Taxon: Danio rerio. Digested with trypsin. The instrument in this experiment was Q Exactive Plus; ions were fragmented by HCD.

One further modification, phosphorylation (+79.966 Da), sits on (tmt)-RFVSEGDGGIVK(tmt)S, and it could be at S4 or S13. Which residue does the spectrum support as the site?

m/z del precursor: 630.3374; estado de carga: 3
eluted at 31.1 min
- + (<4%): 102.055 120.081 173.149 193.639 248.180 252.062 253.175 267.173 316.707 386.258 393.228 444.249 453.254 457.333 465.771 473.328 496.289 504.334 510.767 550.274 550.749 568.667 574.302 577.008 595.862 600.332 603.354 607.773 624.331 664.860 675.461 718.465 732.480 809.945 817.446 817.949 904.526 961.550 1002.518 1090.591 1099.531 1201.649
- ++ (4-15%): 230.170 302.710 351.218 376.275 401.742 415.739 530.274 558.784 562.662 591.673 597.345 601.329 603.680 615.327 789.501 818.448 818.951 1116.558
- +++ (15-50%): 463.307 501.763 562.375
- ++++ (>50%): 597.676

The peptide is (tmt)-RFVS(ph)EGDGGIVK(tmt)S, with the modification on S4. The fragment evidence, y2 at 463.307, y3 at 562.375 and y6 at 789.501, agrees with S4 but not with S13.

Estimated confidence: 99%
Labelled peaks: 463.307 = y2, 562.375 = y3, 675.461 = y4, 732.480 = y5, 789.501 = y6, 904.526 = y7, 961.550 = y8, 1090.591 = y9, 193.639 = b1^2, 267.173 = b2^2, 316.707 = b3^2, 550.749 = b7^2, 607.773 = b9^2, 351.218 = b4-H3PO4^2, 415.739 = b5-H3PO4^2, 444.249 = b6-H3PO4^2, 1002.518 = b7-H3PO4, 501.763 = b7-H3PO4^2, 530.274 = b8-H3PO4^2, 1116.558 = b9-H3PO4, 558.784 = b9-H3PO4^2, 615.327 = b10-H3PO4^2, 664.860 = b11-H3PO4^2, 597.676 = precursor-H3PO4^3, 624.331 = precursor-H2O^3, 457.333 = internal VK(tmt), 102.055 = E immonium, 120.081 = F immonium, 230.170 = tag ion